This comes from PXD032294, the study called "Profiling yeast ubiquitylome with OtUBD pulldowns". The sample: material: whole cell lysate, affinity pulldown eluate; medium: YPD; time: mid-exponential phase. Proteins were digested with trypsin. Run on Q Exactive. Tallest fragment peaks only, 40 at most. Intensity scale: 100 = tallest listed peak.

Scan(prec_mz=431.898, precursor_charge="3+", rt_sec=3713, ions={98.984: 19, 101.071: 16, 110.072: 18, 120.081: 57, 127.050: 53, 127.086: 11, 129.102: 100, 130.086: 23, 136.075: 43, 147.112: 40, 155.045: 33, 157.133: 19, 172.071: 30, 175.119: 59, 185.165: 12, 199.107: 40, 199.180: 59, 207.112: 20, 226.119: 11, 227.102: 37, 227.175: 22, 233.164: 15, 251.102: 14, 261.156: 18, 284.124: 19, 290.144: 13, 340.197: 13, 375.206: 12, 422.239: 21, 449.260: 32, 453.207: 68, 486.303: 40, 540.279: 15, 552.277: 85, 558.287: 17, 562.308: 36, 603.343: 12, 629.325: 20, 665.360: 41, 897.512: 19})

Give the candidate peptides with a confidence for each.
DKLNSAIVYDR
Confidence: high

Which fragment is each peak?
552.28 y4
453.21 y3
175.12 y1
136.08 imm(Y)
665.36 y5
227.10 b2-17
629.33 b6
558.29 b5
540.28 b5-18
290.14 y2
226.12 b2-18

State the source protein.
Ribonucleoside-diphosphate reductase large chain 1 (RNR1, P21524), residues 129 to 139.